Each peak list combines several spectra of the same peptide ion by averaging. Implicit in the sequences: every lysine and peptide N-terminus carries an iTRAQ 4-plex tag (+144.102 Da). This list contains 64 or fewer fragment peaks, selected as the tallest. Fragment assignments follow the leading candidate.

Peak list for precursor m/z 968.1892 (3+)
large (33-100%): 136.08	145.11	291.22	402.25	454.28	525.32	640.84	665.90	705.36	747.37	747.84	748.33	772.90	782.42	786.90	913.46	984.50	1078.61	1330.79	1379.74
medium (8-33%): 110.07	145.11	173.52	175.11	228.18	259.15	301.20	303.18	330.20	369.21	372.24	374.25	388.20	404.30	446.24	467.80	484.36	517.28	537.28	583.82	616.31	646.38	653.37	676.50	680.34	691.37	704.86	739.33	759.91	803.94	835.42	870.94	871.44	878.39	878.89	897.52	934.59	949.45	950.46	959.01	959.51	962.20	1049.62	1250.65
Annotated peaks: 291.22 is y1; 404.30 is y2; 676.50 is y3; 934.59 is y5; 467.80 is y5++; 1049.62 is y6; 1330.79 is y9; 665.90 is y9++; 1078.61 is y14++; 303.18 is b2; 402.25 is b3; 747.37 is b6; 583.82 is b8++; 640.84 is b9++; 705.36 is b10++; 786.90 is b11++; 835.42 is b12++; 870.94 is b13++; 374.25 is a3; 136.08 is Imm-Y; 145.11 is whole tag; 871.44 is b13++ M+1
Peptide call: ASVTEDFKNEYPAIDEEKLK
Chance of being right: 0.99
Lower-ranked matches: none in contention
Modified residues: only the fixed ones
Bonds covered: 14 of 19
Order taken from the database: A1-S2, T4-D6, F7-K8

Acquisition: Source species: Plasmodium falciparum. The method of fragmentation was HCD.